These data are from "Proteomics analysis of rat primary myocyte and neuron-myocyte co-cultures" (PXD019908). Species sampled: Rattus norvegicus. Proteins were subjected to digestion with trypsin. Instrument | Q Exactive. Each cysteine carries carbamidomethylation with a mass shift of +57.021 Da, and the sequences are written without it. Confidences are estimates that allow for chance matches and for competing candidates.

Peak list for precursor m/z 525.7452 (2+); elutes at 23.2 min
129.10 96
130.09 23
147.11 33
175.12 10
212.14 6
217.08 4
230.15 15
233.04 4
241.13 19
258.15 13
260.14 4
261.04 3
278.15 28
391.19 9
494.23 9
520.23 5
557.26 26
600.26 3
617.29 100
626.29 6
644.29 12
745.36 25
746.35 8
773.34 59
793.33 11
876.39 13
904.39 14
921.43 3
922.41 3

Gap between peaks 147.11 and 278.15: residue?
Gap 131.04: methionine (M), residue mass 131.04.

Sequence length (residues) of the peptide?
Length: 9 residues.

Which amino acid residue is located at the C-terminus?
It is lysine (K).

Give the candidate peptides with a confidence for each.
{"TRPSDSEMK": 0.99}

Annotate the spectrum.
[(129.10, "y1-H2O"), (130.09, "y1-NH3"), (147.11, "y1"), (217.08, "int SE"), (241.13, "b2-NH3"), (258.15, "b2"), (260.14, "y2-H2O"), (278.15, "y2"), (494.23, "y4"), (557.26, "b5"), (626.29, "b6-H2O"), (644.29, "b6"), (773.34, "b7"), (793.33, "y7"), (904.39, "b8")]

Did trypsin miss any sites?
No missed sites.

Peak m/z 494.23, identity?
m/z 494.23 is assigned as y4, that is, the last 4 residues (SEMK), charge 1+.

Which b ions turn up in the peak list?
b2, b5, b6, b7 and b8.